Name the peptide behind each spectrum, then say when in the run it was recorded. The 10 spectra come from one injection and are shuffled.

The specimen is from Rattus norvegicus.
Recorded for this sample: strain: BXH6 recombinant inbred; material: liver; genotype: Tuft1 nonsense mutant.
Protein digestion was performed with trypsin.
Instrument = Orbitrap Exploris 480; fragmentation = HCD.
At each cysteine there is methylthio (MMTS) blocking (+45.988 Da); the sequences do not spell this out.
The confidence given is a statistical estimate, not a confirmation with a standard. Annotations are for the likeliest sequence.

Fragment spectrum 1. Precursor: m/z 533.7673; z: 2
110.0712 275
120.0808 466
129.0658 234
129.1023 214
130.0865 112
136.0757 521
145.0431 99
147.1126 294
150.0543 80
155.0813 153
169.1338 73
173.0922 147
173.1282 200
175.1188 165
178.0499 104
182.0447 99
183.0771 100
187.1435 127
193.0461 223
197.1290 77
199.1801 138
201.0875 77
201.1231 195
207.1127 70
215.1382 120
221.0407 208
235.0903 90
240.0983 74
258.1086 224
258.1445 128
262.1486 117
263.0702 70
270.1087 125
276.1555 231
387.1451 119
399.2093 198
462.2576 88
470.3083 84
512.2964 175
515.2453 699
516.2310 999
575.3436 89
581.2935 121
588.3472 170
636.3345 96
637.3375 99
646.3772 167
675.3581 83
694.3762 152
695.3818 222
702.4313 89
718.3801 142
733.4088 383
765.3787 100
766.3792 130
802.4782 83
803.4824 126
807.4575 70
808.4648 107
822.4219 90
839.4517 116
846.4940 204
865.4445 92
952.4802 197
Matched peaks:
y1	147.1126
y4	462.2576
y5	575.3436
y6	646.3772
y7	733.4088
y8	846.4940
b2	221.0407
y1-H2O	129.1023
y1-NH3	130.0865
a2	193.0461
Assignment: ACLSALSEVK - 95% or ACLSALSVEK - 5%
These differ by one swap of neighbours.
Probably mixed in: GAEILADTFK/2 at m/z 532.79, with b2 129.0658, b3 258.1086, y5 581.2935, y6 694.3762, y7 807.4575
RT (min): 66.6

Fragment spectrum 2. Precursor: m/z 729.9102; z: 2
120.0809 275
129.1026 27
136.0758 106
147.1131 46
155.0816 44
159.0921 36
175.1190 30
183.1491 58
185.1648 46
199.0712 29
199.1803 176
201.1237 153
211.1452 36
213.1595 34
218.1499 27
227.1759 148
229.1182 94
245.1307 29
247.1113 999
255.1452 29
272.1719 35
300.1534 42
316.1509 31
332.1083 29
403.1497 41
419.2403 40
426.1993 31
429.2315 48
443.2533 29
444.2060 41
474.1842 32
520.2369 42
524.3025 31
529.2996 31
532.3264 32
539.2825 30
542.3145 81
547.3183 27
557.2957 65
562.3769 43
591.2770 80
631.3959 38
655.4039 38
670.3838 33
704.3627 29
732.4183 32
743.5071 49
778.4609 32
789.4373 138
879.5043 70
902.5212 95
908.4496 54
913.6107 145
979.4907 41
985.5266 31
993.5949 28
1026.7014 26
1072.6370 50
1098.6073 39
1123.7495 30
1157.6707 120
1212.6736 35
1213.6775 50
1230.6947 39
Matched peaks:
y1	147.1131
y6	732.4183
y7	789.4373
y8	902.5212
y10	1072.6370
y12	1230.6947
b2	229.1182
b3	300.1534
b5	444.2060
b6	557.2957
b7	670.3838
y1-H2O	129.1026
y8-NH3++	443.2533
y12-H2O	1212.6736
y12-NH3	1213.6775
b5-H2O	426.1993
b6-H2O	539.2825
a2	201.1237
a6	529.2996
Assignment: DIASGLIGPLILCK - 99%
RT (min): 133.2

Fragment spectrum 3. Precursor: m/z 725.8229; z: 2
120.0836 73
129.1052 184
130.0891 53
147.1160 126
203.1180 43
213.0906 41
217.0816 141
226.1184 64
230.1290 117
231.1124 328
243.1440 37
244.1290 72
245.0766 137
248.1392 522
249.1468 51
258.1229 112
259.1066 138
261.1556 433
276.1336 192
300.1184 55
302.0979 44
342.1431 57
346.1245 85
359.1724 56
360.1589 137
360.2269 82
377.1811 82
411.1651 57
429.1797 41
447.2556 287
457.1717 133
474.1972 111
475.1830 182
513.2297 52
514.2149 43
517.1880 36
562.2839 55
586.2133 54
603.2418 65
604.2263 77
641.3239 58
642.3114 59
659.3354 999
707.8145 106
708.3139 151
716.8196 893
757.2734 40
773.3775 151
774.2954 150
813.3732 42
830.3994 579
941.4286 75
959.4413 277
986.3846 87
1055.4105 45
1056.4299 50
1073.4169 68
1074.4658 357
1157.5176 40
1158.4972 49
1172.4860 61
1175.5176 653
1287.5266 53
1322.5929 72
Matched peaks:
y2	261.1556
y3	360.2269
y4	447.2556
y5	562.2839
y6	659.3354
y7	773.3775
y8	830.3994
y9	959.4413
y10	1074.4658
y11	1175.5176
y12	1322.5929
b2	276.1336
b3	377.1811
y2-H2O	243.1440
y2-NH3	244.1290
y6-H2O	641.3239
y6-NH3	642.3114
y8-NH3	813.3732
y9-H2O	941.4286
y11-NH3	1158.4972
b2-H2O	258.1229
b2-NH3	259.1066
b3-H2O	359.1724
b3-NH3	360.1589
b4-H2O	474.1972
b4-NH3	475.1830
b5-H2O	603.2418
b5-NH3	604.2263
b9-H2O	986.3846
b10-H2O	1073.4169
b11-H2O	1172.4860
a2	248.1392
prec-H2O++	716.8196
internal-TD	217.0816
internal-DE	245.0766
internal-PDS	300.1184
internal-DEG	302.0979
internal-TDE	346.1245
internal-PDSVN	513.2297
Assignment: QFTDEGNPDSVNK - 90%
RT (min): 32.6

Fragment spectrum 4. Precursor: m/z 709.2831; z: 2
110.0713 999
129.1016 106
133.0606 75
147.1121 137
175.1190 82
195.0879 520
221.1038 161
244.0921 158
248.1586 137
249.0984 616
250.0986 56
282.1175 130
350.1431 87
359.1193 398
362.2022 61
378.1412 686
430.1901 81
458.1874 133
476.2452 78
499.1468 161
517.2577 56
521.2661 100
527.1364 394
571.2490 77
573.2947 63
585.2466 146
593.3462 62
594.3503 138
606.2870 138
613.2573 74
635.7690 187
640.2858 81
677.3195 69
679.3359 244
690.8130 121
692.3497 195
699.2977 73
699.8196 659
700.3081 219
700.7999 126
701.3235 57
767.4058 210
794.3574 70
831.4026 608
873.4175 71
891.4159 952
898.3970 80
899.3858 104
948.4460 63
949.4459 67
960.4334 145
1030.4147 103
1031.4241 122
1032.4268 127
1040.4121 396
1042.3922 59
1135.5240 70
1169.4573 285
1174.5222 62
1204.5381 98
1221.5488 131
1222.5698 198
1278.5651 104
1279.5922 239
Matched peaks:
y1	175.1190
y5	521.2661
y7	679.3359
y8	794.3574
y9	891.4159
y10	1040.4121
y11	1169.4573
b2	249.0984
b3	378.1412
b4	527.1364
a2	221.1038
a3	350.1431
imm(H)	110.0713
Assignment: (-17.03)-QHECPDSAGTSTR - 99%
RT (min): 31.9

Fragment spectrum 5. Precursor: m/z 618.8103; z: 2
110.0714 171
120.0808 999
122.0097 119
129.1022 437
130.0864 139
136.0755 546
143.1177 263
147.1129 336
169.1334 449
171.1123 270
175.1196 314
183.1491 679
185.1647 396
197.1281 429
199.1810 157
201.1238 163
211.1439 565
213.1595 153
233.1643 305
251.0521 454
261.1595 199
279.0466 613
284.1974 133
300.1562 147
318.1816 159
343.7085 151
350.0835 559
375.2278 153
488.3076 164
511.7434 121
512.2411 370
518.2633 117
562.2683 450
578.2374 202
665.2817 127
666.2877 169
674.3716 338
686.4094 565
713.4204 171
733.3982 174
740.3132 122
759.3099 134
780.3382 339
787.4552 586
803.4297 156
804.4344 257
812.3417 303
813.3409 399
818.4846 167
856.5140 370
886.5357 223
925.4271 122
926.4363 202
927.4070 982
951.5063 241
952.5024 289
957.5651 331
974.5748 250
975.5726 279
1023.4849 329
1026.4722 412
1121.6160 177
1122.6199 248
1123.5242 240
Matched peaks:
y1	175.1196
y4	518.2633
y6	780.3382
y7	927.4070
y8	1026.4722
y9	1123.5242
y9++	562.2683
b2	211.1439
a2	183.1491
imm(F)	120.0808
Assignment: IPVFCIDVER - 95%
Probably mixed in: CEAVIADILDK/2 at m/z 618.30, with y1 147.1129, b2 279.0466, b3 350.0835, y4 488.3076, y6 674.3716, y7 787.4552, y9 957.5651
RT (min): 101.4

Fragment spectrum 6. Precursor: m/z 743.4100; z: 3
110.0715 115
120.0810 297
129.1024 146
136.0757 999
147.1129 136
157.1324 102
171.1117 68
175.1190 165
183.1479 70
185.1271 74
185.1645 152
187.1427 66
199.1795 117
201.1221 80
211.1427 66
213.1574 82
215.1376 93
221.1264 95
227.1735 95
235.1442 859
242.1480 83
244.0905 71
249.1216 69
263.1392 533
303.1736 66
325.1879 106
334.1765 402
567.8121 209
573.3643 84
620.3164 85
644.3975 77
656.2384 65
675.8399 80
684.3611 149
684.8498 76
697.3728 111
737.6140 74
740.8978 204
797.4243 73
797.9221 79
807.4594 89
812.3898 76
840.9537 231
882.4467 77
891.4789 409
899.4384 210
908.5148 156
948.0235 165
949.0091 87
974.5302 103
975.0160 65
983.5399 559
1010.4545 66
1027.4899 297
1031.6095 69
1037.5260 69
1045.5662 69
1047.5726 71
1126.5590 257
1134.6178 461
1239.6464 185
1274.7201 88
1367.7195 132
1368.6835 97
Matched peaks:
y1	175.1190
y2	303.1736
y6	697.3728
y8	899.4384
y9	1027.4899
y10	1126.5590
y11	1239.6464
y12++	684.3611
y13++	740.8978
y15++	840.9537
y16++	891.4789
y17++	948.0235
y18++	983.5399
b2	263.1392
b3	334.1765
y9-NH3	1010.4545
y12-NH3++	675.8399
y18-H2O++	974.5302
y18-NH3++	975.0160
a2	235.1442
internal-AL-CO	157.1324
internal-VA	171.1117
internal-AL	185.1271
internal-LT-CO	187.1427
internal-LL-CO	199.1795
internal-SL	201.1221
internal-LT	215.1376
internal-LL	227.1735
internal-LQ	242.1480
imm(H)	110.0715
imm(Y)	136.0757
Assignment: YVALTSLLQLVQSDHSAVQR - 99%
RT (min): 109.8

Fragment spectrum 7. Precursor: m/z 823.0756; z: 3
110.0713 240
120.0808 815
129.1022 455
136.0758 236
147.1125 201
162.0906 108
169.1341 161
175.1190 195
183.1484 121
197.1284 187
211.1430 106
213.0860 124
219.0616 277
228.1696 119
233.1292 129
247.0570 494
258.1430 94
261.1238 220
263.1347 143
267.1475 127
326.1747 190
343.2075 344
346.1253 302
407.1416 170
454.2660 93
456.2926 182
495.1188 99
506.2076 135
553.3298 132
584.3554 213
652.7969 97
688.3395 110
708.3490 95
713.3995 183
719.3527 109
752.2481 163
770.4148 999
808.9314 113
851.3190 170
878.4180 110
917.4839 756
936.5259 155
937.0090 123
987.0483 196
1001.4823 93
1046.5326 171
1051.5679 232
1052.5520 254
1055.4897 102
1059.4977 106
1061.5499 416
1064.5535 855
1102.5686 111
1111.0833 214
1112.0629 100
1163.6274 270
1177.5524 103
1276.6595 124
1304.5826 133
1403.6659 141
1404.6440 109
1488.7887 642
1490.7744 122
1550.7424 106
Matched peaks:
y1	175.1190
y3	343.2075
y4	456.2926
y5	584.3554
y6	713.3995
y7	770.4148
y8	917.4839
y9	1064.5535
y10	1163.6274
y13	1488.7887
y14++	808.9314
y17++	936.5259
y18++	987.0483
y19++	1061.5499
y20++	1111.0833
b2	247.0570
b3	346.1253
b4	495.1188
b7	752.2481
b8	851.3190
b12	1304.5826
b12++	652.7969
b13	1403.6659
b14	1550.7424
y9-H2O	1046.5326
y19-H2O++	1052.5520
y20-NH3++	1102.5686
a2	219.0616
internal-PV-CO	169.1341
internal-LP-CO	183.1484
internal-PV	197.1284
internal-LP	211.1430
internal-PD	213.0860
internal-VK	228.1696
internal-TGV	258.1430
internal-VCTG	407.1416
internal-KPDI	454.2660
imm(F)	120.0808
Assignment: CPVCTGVVKPDIVFFGEQLPAR - 99%
RT (min): 114.6

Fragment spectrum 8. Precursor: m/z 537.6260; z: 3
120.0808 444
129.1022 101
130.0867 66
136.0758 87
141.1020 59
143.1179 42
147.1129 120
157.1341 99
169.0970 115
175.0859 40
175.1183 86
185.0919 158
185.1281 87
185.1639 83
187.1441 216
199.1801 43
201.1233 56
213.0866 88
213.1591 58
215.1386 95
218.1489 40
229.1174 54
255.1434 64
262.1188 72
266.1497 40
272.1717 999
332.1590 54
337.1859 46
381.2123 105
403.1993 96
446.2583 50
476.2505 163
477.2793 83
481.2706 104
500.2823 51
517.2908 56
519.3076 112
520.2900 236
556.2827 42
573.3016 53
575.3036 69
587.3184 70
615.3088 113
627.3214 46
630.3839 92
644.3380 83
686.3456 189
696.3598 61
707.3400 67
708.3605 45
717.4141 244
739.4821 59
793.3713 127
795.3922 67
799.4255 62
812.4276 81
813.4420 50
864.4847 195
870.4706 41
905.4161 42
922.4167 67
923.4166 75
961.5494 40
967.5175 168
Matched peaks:
y1	175.1183
y2	272.1717
y4	500.2823
y5	615.3088
y6	686.3456
y7	799.4255
y8	870.4706
y9	967.5175
b2	215.1386
b4	476.2505
b5	573.3016
b6	644.3380
b8	812.4276
y2-NH3	255.1434
a2	187.1441
internal-PA-CO	141.1020
internal-PA	169.0970
internal-DP-CO	185.0919
internal-DL-CO	201.1233
internal-DP	213.0866
internal-DL	229.1174
internal-FN	262.1188
internal-PAP	266.1497
internal-PAPA	337.1859
imm(F)	120.0808
Assignment: TLFNPAPAIADLDPR - 99%
Probably mixed in: IAPSFAVESMEDALK/3 at m/z 536.61, with y1 147.1129, b2 185.1281, y4 446.2583, y5 575.3036, b6 587.3184, y7 793.3713, y8 922.4167
RT (min): 100.4

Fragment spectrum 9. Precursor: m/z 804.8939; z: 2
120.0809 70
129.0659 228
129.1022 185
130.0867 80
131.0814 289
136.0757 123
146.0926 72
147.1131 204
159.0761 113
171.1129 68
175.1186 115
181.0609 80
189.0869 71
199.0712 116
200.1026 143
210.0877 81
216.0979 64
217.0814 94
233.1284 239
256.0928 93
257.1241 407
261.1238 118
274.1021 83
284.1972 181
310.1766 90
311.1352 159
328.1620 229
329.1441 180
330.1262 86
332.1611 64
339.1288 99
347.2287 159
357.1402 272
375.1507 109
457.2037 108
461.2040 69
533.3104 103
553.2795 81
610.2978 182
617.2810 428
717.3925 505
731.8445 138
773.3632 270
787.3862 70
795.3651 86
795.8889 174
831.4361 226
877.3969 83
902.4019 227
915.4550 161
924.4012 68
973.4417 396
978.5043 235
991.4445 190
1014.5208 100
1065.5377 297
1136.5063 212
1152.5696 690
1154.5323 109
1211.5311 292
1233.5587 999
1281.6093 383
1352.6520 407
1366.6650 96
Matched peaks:
y1	147.1131
y3	347.2287
y4	533.3104
y6	717.3925
y7	831.4361
y8	978.5043
y9	1065.5377
y10	1152.5696
y11	1281.6093
y12	1352.6520
b2	129.0659
b3	257.1241
b4	328.1620
b5	457.2037
y1-H2O	129.1022
y1-NH3	130.0867
b4-NH3	311.1352
prec-H2O++	795.8889
internal-QAE	329.1441
internal-AESS	375.1507
imm(F)	120.0809
Assignment: GAQAESSFNPSWSLK - 90%
Probably mixed in: IGLLGYNATTENADR/2 at m/z 804.41, with b2 171.1129, y1 175.1186, b3 284.1972, y8 877.3969, y9 991.4445, y11 1211.5311
RT (min): 69.7

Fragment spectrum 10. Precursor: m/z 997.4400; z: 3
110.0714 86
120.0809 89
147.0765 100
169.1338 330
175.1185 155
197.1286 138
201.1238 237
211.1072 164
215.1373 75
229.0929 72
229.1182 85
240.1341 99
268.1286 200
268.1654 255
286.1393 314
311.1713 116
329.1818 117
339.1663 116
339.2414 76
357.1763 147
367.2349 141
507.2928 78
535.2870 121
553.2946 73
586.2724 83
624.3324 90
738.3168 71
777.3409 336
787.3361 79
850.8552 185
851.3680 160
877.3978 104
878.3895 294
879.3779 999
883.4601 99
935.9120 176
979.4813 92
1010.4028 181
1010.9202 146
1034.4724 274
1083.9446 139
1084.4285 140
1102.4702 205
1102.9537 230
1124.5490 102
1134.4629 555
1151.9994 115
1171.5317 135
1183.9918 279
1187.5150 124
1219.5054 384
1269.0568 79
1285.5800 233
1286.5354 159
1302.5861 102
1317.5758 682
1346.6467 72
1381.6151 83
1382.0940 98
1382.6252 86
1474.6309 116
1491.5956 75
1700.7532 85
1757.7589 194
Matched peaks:
y1	175.1185
y7	777.3409
y8	878.3895
y10	1034.4724
y11	1171.5317
y11++	586.2724
y12	1302.5861
y14	1474.6309
y16++	850.8552
y17	1757.7589
y17++	879.3779
y18++	935.9120
y19++	1010.4028
y20++	1083.9446
y21++	1134.4629
y22++	1183.9918
y23++	1219.5054
y24++	1269.0568
y25++	1317.5758
y27++	1381.6151
b2	229.1182
b3	286.1393
b4	357.1763
b6	553.2946
b7	624.3324
y22-CH4SO++	1151.9994
y23-CH4SO++	1187.5150
y25-CH4SO++	1285.5800
b2-H2O	211.1072
b3-H2O	268.1286
b4-H2O	339.1663
b6-H2O	535.2870
b11-H2O	1102.4702
a2	201.1238
a4	329.1818
internal-PV-CO	169.1338
internal-PV	197.1286
internal-APV	268.1654
internal-PVAV	367.2349
imm(H)	110.0714
Assignment: EVGAPVAVTM(+15.99)CIGPEGDMHGVTPGECAVR - 99%
RT (min): 99.9